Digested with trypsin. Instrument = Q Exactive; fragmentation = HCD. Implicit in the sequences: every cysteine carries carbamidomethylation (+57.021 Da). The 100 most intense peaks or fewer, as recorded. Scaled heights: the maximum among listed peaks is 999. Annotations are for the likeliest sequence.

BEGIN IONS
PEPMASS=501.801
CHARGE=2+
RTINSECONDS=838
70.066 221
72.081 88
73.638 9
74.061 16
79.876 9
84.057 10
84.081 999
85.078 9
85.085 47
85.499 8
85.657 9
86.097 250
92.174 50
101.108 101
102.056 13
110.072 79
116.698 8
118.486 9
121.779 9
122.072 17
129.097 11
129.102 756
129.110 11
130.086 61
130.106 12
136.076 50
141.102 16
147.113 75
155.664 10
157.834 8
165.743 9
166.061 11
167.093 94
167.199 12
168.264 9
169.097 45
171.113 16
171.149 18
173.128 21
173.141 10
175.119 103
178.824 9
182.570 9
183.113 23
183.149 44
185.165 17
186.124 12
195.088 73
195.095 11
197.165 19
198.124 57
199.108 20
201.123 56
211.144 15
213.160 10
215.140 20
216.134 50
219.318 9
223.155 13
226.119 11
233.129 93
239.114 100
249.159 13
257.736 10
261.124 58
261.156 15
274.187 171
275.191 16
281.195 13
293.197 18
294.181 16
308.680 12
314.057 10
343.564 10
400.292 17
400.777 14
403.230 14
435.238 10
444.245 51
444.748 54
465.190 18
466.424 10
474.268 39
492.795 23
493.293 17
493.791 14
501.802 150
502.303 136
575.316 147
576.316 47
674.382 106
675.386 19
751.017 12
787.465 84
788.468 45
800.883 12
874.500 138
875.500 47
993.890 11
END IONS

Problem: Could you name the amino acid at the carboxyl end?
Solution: Arginine, symbol R.

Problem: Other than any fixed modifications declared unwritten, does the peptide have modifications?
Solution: None.

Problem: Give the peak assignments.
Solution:
175.119,y1
274.187,y2
403.230,y3
474.268,y4
575.316,y5
674.382,y6
787.465,y7
874.500,y8
216.134,b2
198.124,b2-H2O
199.108,b2-NH3
101.108,a1
492.795,precursor-H2O^2+
501.802,precursor^2+
72.081,imm. V
74.061,imm. T
84.081,imm. K-NH3
86.097,imm. L/I
102.056,imm. E
85.085,imm. K-NH3 iso1
275.191,y2 iso1
493.293,precursor-H2O^2+ iso1
493.791,precursor-H2O^2+ iso2
502.303,precursor^2+ iso1
576.316,y5 iso1
675.386,y6 iso1
788.468,y7 iso1
875.500,y8 iso1

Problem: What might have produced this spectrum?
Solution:
* KSLVTAEVR, near certain

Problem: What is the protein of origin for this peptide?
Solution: Large ribosomal subunit protein uL15 (rplO, B6EPU4), residues 70 to 78.

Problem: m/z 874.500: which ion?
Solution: The peak at m/z 874.500 is the ion y8, which here means the last 8 residues (SLVTAEVR), charge 1+.

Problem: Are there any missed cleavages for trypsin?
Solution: 1, located after K1.

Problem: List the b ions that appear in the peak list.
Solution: b2.